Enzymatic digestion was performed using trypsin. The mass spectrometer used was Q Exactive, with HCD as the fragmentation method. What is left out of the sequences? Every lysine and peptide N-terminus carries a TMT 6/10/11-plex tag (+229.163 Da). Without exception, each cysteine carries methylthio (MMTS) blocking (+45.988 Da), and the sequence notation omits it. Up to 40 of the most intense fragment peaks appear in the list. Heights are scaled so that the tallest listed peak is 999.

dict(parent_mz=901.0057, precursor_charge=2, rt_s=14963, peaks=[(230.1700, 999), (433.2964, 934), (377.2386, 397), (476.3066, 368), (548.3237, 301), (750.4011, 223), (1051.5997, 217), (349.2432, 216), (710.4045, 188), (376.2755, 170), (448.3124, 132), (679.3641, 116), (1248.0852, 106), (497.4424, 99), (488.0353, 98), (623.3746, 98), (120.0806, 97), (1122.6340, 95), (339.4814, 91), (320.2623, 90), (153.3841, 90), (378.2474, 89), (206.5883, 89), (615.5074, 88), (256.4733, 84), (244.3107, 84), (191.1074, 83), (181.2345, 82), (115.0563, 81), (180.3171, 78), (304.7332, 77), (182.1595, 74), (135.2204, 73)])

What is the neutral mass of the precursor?
Using (m/z − 1.00728) × 2, the mass is 1799.997 Da.

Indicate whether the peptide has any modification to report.
Yes. Modification list: deamidation on N10.

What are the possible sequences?
FVFSLLDAMN[Deamidated]GK
Conf.: 0.99

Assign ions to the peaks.
376.2755 -> y1 | 433.2964 -> y2 | 548.3237 -> y3 | 679.3641 -> y4 | 750.4011 -> y5 | 377.2386 -> b1 | 476.3066 -> b2 | 623.3746 -> b3 | 710.4045 -> b4 | 1051.5997 -> b7 | 1122.6340 -> b8 | 349.2432 -> a1 | 448.3124 -> a2 | 120.0806 -> imm. F | 230.1700 -> tag ion

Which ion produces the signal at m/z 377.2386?
The signal at m/z 377.2386 corresponds to b1, namely the first residue (F), charge 1+.